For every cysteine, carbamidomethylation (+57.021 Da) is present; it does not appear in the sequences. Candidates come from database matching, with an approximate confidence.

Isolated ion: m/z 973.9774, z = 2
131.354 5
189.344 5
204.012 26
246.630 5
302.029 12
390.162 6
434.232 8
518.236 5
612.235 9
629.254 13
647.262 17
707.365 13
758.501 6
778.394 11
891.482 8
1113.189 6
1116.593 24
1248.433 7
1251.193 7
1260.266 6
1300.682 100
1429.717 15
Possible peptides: {"TSNSQEPSPQLASSVASTR": "highly likely"}
Modified residues: none | Formula: C78H131N25O33 | Theoretical neutral mass: 1945.9341 Da | Precursor mass error: +3.1 ppm | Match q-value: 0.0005 | Protein match: Isoform 6 of PDZ and LIM domain protein 5 (PDLIM5, Q96HC4-6) | Protein positions: 335-353 | Organism: Homo sapiens | Neutral mass: 1945.940 Da | Residues whose order the peaks leave open: T1-S4, P7-S8, P9-Q10, S13-V15, A16-R19
Assigned peaks: 390.16 b4, 434.23 y4, 629.25 b6-H2O, 647.26 b6, 707.37 y7, 778.39 y8, 891.48 y9, 1116.59 y11, 1300.68 y13, 1429.72 y14

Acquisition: Source organism: Homo sapiens. Conditions of this sample: run type: pooled QC; method: Q Exactive HF-X, label-free data-dependent acquisition, unfractionated. The protease used was trypsin. Precursors were fragmented using HCD.